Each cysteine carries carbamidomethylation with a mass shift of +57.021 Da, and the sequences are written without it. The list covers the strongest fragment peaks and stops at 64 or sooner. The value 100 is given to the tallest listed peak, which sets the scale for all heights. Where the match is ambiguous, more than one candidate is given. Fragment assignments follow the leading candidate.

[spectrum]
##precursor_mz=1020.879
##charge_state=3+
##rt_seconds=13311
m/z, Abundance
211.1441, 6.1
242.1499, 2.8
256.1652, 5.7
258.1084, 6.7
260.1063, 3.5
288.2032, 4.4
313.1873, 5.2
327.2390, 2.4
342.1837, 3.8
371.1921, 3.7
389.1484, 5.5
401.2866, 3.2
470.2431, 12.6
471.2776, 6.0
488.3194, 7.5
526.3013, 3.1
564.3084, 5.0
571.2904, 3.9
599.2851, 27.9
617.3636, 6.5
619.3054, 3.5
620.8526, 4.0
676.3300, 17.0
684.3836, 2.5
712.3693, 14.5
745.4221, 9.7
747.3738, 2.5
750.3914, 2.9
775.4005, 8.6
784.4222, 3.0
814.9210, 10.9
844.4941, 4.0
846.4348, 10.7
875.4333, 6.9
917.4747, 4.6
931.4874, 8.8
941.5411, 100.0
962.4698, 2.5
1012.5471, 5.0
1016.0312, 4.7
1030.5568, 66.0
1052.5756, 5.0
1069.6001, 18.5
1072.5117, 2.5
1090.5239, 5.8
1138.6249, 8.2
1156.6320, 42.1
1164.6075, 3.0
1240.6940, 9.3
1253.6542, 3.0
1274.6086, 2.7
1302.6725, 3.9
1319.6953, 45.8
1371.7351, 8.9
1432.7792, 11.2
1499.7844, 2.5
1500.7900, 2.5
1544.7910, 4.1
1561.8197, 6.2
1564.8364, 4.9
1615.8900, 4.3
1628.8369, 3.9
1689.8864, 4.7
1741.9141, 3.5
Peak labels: 288.2032 (y2) | 401.2866 (y3) | 488.3194 (y4) | 617.3636 (y5) | 745.4221 (y6) | 844.4941 (y7) | 941.5411 (y8) | 471.2776 (y8^2) | 1069.6001 (y9) | 1156.6320 (y10) | 1319.6953 (y11) | 1432.7792 (y12) | 1561.8197 (y13) | 1689.8864 (y14) | 1016.0312 (y17^2) | 256.1652 (b3) | 784.4222 (b8) | 931.4874 (b9) | 1030.5568 (b10) | 564.3084 (b11^2) | 1240.6940 (b12) | 620.8526 (b12^2) | 1371.7351 (b13) | 1499.7844 (b14) | 1628.8369 (b15) | 814.9210 (b15^2) | 1741.9141 (b16) | 1052.5756 (y9-NH3) | 526.3013 (y9-H2O^2) | 1138.6249 (y10-H2O) | 1302.6725 (y11-NH3) | 1544.7910 (y13-NH3) | 1012.5471 (b10-H2O) | 211.1441 (internal PL) | 242.1499 (internal AAV) | 258.1084 (internal QE) | 260.1063 (internal MQ) | 342.1837 (internal PLM) | 371.1921 (internal QEI) | 389.1484 (internal MQE) | 470.2431 (internal PLMQ) | 599.2851 (internal PLMQE) | 712.3693 (internal PLMQEI) | 1500.7900 (b14 13C)
Top hit: IAAVGKDEFVPLMQEIYSQPVQESLIR (0.99)
Precursor neutral mass: 3059.615 Da

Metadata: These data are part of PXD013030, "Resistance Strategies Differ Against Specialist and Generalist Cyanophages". Digestion protease: trypsin. How were the spectra acquired? On Q Exactive, using HCD.